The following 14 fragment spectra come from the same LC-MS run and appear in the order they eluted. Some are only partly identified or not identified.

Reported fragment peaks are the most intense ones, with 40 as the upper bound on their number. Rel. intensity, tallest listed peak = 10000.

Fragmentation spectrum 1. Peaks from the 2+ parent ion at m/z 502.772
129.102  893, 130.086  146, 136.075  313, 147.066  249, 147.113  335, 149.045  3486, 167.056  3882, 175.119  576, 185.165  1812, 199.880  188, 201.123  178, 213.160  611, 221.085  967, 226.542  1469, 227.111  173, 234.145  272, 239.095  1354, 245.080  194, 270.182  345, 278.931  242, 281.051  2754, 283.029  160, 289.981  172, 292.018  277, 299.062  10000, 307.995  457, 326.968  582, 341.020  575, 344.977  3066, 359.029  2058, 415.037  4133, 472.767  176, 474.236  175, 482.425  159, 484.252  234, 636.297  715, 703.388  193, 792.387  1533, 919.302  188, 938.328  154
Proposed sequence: VIGVGSNSGSK (fairly confident)
Elemental formula: C41H73N13O16 | Protein match: Glutamine amidotransferase domain-containing protein (FOMPIDRAFT_1045505, S8EI55) | Residues: 258-268 | Precursor neutral mass: 1003.529 Da
Peak labels: 147.113 [y1]; 234.145 [y2]; 636.297 [y7]; 792.387 [y9]; 213.160 [b2]; 270.182 [b3]; 129.102 [y1-H2O]; 130.086 [y1-NH3]; 474.236 [y5-H2O]; 185.165 [a2]

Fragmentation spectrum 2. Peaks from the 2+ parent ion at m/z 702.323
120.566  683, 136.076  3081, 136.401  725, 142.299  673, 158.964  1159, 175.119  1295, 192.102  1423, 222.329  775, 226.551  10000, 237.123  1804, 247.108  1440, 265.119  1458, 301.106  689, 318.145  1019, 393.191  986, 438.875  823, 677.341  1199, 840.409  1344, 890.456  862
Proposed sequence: YTANNYNAVM[Oxidation]AR (fairly confident)
Elemental formula: C59H90N18O20S | Protein match: Succinyl-CoA:3-ketoacid-coenzyme A transferase (FOMPIDRAFT_158854, S8EPL1) | Residues: 231-242 | Precursor neutral mass: 1402.631 Da
Peak labels: 175.119 [y1]; 393.191 [y3]; 677.341 [y6]; 840.409 [y7]; 265.119 [b2]; 247.108 [b2-H2O]; 318.145 [b3-H2O]; 237.123 [a2]; 136.076 [imm. Y]

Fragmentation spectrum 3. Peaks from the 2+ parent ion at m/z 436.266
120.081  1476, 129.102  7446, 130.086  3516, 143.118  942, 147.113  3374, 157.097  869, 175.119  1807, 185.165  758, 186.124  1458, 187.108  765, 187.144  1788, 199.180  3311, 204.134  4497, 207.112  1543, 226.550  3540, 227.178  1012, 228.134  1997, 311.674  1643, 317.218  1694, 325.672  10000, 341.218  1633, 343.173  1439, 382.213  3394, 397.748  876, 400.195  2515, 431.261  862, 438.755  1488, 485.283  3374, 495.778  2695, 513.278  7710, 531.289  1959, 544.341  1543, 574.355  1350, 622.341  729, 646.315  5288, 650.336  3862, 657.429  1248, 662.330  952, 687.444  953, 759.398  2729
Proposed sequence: SPIAVLGSK (fairly confident)
Elemental formula: C39H70N10O12 | Protein match: ClpP/crotonase (FOMPIDRAFT_1131961, S8DX46) | Residues: 226-234 | Precursor neutral mass: 870.517 Da
Peak labels: 147.113 [y1]; 574.355 [y6]; 687.444 [y7]; 129.102 [y1-H2O]; 130.086 [y1-NH3]; 157.097 [a2]
Likely also present: RADGIHIINIGK, charge 3, m/z 436.26; its peaks: 204.134 [y2]; 317.218 [y3]; 343.173 [b3]; 400.195 [b4]; 431.261 [y4]; 513.278 [b5]; 544.341 [y5]; 650.336 [b6]; 657.429 [y6]

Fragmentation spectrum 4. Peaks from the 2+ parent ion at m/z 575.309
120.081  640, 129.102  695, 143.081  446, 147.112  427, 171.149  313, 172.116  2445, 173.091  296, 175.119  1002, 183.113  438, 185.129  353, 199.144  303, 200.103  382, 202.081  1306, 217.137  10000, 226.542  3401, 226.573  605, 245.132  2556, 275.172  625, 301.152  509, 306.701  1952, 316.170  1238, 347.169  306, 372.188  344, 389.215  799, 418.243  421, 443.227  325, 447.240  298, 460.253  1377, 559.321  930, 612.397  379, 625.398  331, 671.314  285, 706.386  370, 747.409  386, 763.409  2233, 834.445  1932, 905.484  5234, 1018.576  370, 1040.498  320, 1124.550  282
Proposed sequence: MIAAGFVANGAK (confident)
Elemental formula: C51H84N14O14S | Protein match: NAD-binding protein (FOMPIDRAFT_162356, S8DWL2) | Residues: 29-40 | Precursor neutral mass: 1148.603 Da
Peak labels: 147.112 [y1]; 275.172 [y3]; 389.215 [y4]; 460.253 [y5]; 559.321 [y6]; 706.386 [y7]; 763.409 [y8]; 834.445 [y9]; 905.484 [y10]; 1018.576 [y11]; 245.132 [b2]; 316.170 [b3]; 129.102 [y1-H2O]; 372.188 [y4-NH3]; 443.227 [y5-NH3]; 217.137 [a2]; 143.081 [internal AA]; 185.129 [internal IA]; 200.103 [internal AAG]; 347.169 [internal AAGF]; 120.081 [imm. F]

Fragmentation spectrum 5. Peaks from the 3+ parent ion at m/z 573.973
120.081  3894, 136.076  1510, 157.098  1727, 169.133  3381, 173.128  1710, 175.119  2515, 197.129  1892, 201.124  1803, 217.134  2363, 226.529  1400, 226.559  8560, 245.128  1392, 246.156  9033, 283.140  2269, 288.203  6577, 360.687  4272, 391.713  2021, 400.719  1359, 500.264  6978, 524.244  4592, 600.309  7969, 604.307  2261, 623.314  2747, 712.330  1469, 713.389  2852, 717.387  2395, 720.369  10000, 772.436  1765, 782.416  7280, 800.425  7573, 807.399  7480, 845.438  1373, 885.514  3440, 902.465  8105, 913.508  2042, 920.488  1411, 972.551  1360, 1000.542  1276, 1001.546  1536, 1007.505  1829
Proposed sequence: RVTQDLSISPVYDAR (confident)
Elemental formula: C74H122N22O25 | Protein match: 1,4-alpha-glucan-branching enzyme (FOMPIDRAFT_61895, S8F0M0) | Residues: 143-157 | Precursor neutral mass: 1718.897 Da
Peak labels: 175.119 [y1]; 246.156 [y2]; 524.244 [y4]; 623.314 [y5]; 720.369 [y6]; 360.687 [y6^2]; 807.399 [y7]; 920.488 [y8]; 1007.505 [y9]; 600.309 [b5]; 713.389 [b6]; 800.425 [b7]; 400.719 [b7^2]; 913.508 [b8]; 1000.542 [b9]; 902.465 [y8-H2O]; 120.081 [b2-NH3^2]; 391.713 [b7-H2O^2]; 772.436 [a7]; 885.514 [a8]; 972.551 [a9]; 169.133 [internal PV-CO]; 173.128 [internal VT-CO]; 197.129 [internal PV]; 201.124 [internal VT]; 136.076 [imm. Y]; 1001.546 [b9 13C]

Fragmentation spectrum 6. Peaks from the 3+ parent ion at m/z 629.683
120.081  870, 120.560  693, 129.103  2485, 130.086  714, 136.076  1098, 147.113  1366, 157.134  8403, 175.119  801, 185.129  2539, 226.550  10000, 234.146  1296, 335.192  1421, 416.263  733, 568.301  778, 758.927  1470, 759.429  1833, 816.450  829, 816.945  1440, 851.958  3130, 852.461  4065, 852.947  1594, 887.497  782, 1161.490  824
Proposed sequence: AIADGLVKREDVWVTSK (tentative); or AIADGIVKREDVWVTSK (tentative)
Precursor neutral mass: 1886.027 Da
Peak labels (best match): 147.113 [y1]; 234.146 [y2]; 335.192 [y3]; 758.927 [y13^2]; 816.450 [y14^2]; 851.958 [y15^2]; 185.129 [b2]; 129.103 [y1-H2O]; 130.086 [y1-NH3]; 157.134 [a2]; 759.429 [y13^2 13C]; 816.945 [y14^2 13C]; 852.461 [y15^2 13C]

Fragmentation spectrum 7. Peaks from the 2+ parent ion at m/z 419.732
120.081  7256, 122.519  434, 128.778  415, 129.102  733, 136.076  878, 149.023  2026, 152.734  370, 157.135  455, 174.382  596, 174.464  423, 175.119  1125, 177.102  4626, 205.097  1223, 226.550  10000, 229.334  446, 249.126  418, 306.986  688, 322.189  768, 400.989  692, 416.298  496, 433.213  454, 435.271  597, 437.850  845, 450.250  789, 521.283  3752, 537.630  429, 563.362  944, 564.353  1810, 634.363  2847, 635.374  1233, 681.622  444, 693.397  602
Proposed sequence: GFLAQFR (confident)
Elemental formula: C40H59N11O9 | Precursor neutral mass: 837.449 Da
Peak labels: 175.119 [y1]; 322.189 [y2]; 450.250 [y3]; 521.283 [y4]; 634.363 [y5]; 205.097 [b2]; 177.102 [a2]; 120.081 [imm. F]

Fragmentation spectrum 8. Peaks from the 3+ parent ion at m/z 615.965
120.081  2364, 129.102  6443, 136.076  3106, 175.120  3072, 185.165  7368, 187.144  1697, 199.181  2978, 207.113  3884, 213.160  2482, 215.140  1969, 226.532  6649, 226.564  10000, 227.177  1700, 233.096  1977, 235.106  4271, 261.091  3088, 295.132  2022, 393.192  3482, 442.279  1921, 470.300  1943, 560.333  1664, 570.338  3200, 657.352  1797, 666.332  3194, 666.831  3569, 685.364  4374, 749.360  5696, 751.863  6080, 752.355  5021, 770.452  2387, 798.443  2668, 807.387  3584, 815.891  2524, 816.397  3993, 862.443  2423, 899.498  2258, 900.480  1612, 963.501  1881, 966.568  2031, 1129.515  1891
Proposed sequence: MEMVILGTEYAGEM[Oxidation]KK (tentative)
Precursor neutral mass: 1844.873 Da
Peak labels: 1129.515 [y10]; 261.091 [b2]; 129.102 [y1-H2O]; 233.096 [a2]; 136.076 [imm. Y]

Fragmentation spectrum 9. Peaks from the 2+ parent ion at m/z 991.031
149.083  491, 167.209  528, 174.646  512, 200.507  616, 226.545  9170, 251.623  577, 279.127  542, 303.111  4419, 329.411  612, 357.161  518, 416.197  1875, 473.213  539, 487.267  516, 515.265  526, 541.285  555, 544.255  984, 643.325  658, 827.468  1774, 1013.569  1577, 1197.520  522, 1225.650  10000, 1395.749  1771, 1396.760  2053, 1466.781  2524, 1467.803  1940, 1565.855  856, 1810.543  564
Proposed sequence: C[Carbamidomethyl]AALVAGIPDSVPIQTVNR (fairly confident)
Elemental formula: C85H145N25O27S | Protein match: 3-ketoacyl-CoA thiolase (FOMPIDRAFT_1059682, S8FTH8) | Residues: 95-113 | Precursor neutral mass: 1980.047 Da
Peak labels: 827.468 [y7]; 1013.569 [y9]; 1225.650 [y11]; 1395.749 [y13]; 1466.781 [y14]; 1565.855 [y15]; 303.111 [b3]; 416.197 [b4]; 515.265 [b5]; 643.325 [b7]; 487.267 [a5]; 1396.760 [y13 13C]

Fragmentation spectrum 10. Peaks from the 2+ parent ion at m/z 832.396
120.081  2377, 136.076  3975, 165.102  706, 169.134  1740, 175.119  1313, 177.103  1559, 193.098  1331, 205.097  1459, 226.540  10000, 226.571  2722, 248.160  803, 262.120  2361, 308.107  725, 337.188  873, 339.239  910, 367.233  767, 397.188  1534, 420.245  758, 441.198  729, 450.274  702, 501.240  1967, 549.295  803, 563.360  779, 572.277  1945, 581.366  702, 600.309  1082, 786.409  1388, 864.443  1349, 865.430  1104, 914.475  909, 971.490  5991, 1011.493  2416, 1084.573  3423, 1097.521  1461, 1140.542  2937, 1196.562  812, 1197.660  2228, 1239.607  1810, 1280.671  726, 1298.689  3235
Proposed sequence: GFGYVEFSDIETATK (confident)
Elemental formula: C76H110N16O26 | Protein match: RRM domain-containing protein (FOMPIDRAFT_1050281, S8E3L7) | Residues: 450-464 | Precursor neutral mass: 1662.777 Da
Peak labels: 248.160 [y2]; 420.245 [y4]; 549.295 [y5]; 864.443 [y8]; 1011.493 [y9]; 1140.542 [y10]; 1239.607 [y11]; 205.097 [b2]; 262.120 [b3]; 177.103 [a2]; 120.081 [imm. F]; 136.076 [imm. Y]

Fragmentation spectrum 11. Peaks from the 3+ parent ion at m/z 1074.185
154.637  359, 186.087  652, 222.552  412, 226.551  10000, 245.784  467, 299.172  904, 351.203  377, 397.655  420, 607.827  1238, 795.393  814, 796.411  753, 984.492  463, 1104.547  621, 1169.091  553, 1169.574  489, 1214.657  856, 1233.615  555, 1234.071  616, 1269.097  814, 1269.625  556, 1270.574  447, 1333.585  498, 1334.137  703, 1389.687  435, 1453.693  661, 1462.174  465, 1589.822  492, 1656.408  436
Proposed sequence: NALQQEAEEQLYVDYPDPIRIDQESTR (fairly confident)
Elemental formula: C138H214N38O51 | Protein match: Uncharacterized protein (FOMPIDRAFT_1021900, S8EGC1) | Residues: 171-197 | Precursor neutral mass: 3219.533 Da
Peak labels: 1214.657 [y10]; 607.827 [y10^2]; 1589.822 [y13]; 795.393 [y13^2]; 1104.547 [y18^2]; 1169.091 [y19^2]; 1233.615 [y20^2]; 1269.097 [y21^2]; 186.087 [b2]; 299.172 [b3]

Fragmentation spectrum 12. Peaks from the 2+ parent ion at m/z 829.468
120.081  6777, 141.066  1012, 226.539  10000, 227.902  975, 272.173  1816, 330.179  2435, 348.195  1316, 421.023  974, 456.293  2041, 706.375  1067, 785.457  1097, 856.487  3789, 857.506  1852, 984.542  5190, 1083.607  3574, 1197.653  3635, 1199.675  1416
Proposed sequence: LSFLNVQATLDALPR (confident)
Elemental formula: C75H124N20O22 | Protein match: Glycerol-3-phosphate dehydrogenase (FOMPIDRAFT_1021588, S8EMD3) | Residues: 568-582 | Precursor neutral mass: 1656.921 Da
Peak labels: 272.173 [y2]; 456.293 [y4]; 785.457 [y7]; 856.487 [y8]; 984.542 [y9]; 1083.607 [y10]; 1197.653 [y11]; 348.195 [b3]; 330.179 [b3-H2O]; 120.081 [imm. F]

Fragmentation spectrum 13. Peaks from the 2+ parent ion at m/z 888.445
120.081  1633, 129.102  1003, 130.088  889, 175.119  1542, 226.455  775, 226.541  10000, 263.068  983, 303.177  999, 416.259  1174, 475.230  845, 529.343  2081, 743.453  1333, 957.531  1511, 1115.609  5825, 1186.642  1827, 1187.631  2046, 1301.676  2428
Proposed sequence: VDLM[Oxidation]DAGTDVVDILAGR (confident)
Elemental formula: C74H126N20O28S | Precursor neutral mass: 1774.875 Da
Peak labels: 175.119 [y1]; 303.177 [y3]; 416.259 [y4]; 529.343 [y5]; 743.453 [y7]; 957.531 [y9]; 1115.609 [y11]; 1186.642 [y12]; 1301.676 [y13]; 475.230 [b4]; 263.068 [internal M[Oxidation]D]

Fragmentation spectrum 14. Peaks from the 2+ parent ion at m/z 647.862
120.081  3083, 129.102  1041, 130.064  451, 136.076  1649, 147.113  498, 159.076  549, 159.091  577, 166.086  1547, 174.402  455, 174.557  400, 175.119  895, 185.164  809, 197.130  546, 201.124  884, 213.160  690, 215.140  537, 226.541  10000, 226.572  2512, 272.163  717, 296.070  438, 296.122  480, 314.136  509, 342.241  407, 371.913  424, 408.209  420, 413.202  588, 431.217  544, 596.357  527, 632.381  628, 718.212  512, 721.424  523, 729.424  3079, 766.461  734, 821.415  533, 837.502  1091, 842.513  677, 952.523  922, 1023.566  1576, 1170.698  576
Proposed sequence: TGLADALFFALR (confident)
Elemental formula: C61H95N15O16 | Protein match: 3-isopropylmalate dehydratase (FOMPIDRAFT_1036341, S8E9Z5) | Residues: 571-582 | Precursor neutral mass: 1293.709 Da
Peak labels: 175.119 [y1]; 766.461 [y6]; 837.502 [y7]; 952.523 [y8]; 1023.566 [y9]; 159.076 [b2]; 272.163 [b3]; 120.081 [imm. F]

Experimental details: organism=Fomitopsis pinicola. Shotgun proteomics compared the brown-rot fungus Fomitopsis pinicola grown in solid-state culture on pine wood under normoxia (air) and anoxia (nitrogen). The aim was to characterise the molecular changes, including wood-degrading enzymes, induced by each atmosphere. The peptides come from proteins digested with trypsin. Note that the instrument was Orbitrap Exploris 480.